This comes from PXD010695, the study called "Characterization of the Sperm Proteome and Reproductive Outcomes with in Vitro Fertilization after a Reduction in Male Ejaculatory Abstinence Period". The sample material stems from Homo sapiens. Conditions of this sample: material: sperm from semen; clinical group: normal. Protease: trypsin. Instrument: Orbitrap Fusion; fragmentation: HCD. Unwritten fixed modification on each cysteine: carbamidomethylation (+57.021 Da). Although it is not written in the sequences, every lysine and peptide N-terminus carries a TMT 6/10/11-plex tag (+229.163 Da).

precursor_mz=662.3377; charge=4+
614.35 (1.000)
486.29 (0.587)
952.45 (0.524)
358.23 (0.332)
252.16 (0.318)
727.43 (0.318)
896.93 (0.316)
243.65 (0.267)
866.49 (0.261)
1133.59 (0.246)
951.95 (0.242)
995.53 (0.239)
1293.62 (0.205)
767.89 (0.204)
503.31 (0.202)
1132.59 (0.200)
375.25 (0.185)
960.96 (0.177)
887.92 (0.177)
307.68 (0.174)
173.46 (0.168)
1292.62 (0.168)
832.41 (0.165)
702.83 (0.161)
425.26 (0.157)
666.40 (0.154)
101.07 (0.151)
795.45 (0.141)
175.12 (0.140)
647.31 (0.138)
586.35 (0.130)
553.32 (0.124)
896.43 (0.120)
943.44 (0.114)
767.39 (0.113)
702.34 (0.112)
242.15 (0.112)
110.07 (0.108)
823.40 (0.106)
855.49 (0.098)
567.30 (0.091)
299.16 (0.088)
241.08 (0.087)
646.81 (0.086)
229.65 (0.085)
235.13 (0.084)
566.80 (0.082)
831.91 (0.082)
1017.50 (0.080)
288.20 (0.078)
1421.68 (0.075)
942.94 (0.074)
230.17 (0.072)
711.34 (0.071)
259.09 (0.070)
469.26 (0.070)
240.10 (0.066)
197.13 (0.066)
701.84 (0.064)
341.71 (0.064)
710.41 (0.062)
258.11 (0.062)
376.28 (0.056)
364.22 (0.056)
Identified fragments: y1 +R 175.12; y2 +L 288.20; y3 +H 425.26; y4 +Q 553.32; y5 +L 666.40; y6 +E 795.45; y7 +A 866.49; y8 +E 995.53; y9 +H 1132.59; y9++ 566.80; y10 +C 1292.62; y10++ 646.81; y12++ +LQ 767.39; y13++ +E 831.91; y14++ +E 896.43; b1 +Q 358.23; b2 +Q 486.29; b3 +Q 614.35; b4 +L 727.43; b5 +Q 855.49; y11-H2O++ 701.84; y15-NH3++ 951.95; b2-NH3 469.26; b4-NH3 710.41; a3 586.35; internal QE-H2O 240.10; internal EE-H2O 241.08; internal QL 242.15; internal QE 258.11; internal EE 259.09; imm Q 101.07; imm H 110.07; intact tag 230.17; y9++ iso1 567.30; y12++ iso1 767.89; y15-NH3++ iso1 952.45; y9 iso1 1133.59; y10 iso1 1293.62
Proposed peptides: {"QQQLQEELQCHEAELQHLR": "99%"}
Modified residues: only the fixed ones
Elemental formula: C108[13C]4H181N34[15N]O37S
Matched intensity: 66%
Cleavages seen: 17 of 18
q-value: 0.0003
Protein: Coiled-coil domain-containing protein 136 (CCDC136, Q96JN2)
Order not fixed by the main ion series: L8-Q9